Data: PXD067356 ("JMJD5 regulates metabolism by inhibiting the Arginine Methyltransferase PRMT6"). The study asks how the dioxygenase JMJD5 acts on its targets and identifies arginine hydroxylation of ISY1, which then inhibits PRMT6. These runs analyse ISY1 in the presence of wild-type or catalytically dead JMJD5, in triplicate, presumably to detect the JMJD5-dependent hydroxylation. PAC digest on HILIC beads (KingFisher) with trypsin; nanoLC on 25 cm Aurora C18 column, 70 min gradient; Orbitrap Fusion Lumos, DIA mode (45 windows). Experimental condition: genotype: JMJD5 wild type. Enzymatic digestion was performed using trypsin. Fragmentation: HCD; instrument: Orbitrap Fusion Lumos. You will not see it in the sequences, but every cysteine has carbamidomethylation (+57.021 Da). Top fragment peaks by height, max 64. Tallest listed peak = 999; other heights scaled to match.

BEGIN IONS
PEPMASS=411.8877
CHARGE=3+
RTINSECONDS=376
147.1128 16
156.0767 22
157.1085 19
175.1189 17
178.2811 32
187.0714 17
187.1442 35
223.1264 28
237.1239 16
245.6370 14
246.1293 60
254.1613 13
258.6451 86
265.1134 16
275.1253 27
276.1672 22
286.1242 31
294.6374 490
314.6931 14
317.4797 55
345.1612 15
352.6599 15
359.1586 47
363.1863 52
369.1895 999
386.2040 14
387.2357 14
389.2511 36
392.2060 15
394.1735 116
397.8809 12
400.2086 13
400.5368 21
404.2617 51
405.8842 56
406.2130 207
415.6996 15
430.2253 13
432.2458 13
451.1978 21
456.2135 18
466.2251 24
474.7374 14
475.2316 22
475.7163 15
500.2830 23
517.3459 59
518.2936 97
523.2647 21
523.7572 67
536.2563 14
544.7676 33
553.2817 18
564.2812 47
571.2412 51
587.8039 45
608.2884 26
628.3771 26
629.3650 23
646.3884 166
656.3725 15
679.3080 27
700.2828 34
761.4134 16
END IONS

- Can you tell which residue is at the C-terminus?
  K = lysine.

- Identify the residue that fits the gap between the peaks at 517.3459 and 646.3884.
  The separation is 129.0425, consistent with glutamate (E) at residue mass 129.0426.

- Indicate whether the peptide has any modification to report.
  No modifications to list.

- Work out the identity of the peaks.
  147.1128  y1
157.1085  b2++
237.1239  b3++
286.1242  b4-NH3++
294.6374  b4++
314.6931  y5-H2O++
359.1586  b5++
387.2357  y3-NH3
404.2617  y3
405.8842  p-H2O+++
406.2130  p-NH3+++
415.6996  b6++
456.2135  b3-NH3
466.2251  b7++
500.2830  int ELTR
517.3459  y4
571.2412  b4-NH3
628.3771  y5-H2O
629.3650  y5-NH3
646.3884  y5
700.2828  b5-NH3
761.4134  y6

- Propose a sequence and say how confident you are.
  RRCDELTRK
Estimated confidence: 99%

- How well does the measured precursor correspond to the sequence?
  Taking 411.8875 as the calculated m/z, the error equals +0.4 ppm.

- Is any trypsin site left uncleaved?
  Missed after R1, R2 and R8; count 3.